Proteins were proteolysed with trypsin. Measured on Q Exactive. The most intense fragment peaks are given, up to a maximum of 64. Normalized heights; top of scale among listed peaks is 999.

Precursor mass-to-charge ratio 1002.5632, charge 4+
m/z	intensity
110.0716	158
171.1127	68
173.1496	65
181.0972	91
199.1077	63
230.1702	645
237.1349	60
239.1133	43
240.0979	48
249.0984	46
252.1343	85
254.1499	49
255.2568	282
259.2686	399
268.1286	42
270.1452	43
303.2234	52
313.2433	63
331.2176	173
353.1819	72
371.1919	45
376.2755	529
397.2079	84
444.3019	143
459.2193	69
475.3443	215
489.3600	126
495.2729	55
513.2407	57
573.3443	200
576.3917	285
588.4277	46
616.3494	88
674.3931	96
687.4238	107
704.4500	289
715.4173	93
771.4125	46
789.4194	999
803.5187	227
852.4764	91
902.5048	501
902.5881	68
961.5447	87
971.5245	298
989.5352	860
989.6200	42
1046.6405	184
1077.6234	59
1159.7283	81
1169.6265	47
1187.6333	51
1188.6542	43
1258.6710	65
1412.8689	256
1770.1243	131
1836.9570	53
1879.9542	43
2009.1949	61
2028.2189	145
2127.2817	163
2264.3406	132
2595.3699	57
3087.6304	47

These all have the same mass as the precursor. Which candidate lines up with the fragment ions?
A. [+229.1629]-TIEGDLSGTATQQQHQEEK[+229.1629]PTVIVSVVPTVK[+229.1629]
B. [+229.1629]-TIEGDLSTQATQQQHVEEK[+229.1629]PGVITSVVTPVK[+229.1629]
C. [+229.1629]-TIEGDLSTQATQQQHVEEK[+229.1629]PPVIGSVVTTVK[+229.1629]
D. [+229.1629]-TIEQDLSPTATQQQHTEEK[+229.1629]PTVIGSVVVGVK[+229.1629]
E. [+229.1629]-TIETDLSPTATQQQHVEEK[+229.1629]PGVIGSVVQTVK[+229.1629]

Chosen: E ([+229.1629]-TIETDLSPTATQQQHVEEK[+229.1629]PGVIGSVVQTVK[+229.1629]). Per candidate, the matched b and y ions number 7 for A, 6 for B, 7 for C, 6 for D and 25 for E.

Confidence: almost certain, 99%
Peak labels:
  376.2755 y1
  475.3443 y2
  576.3917 y3
  704.4500 y4
  803.5187 y5
  902.5881 y6
  989.6200 y7
  1046.6405 y8
  1159.7283 y9
  1412.8689 y12
  1770.1243 y13
  2028.2189 y15
  2127.2817 y16
  2264.3406 y17
  1188.6542 y29^3
  331.2176 b1
  444.3019 b2
  573.3443 b3
  674.3931 b4
  789.4194 b5
  902.5048 b6
  989.5352 b7
  1187.6333 b9
  1258.6710 b10
  2595.3699 b19
  687.4238 y4-17
  771.4125 b5-18
  971.5245 b7-18
  1169.6265 b9-18
  3087.6304 b25-18
  303.2234 a1
  961.5447 a7
  171.1127 internal-IG
  181.0972 internal-PT-18
  199.1077 internal-PT
  237.1349 internal-HV
  252.1343 internal-PTA-18
  254.1499 internal-PGV
  270.1452 internal-PTA
  371.1919 internal-PTAT
  616.3494 internal-EEK[+229.1629]
  715.4173 internal-VEEK[+229.1629]
  110.0716 imm(H)
  230.1702 cleaved tag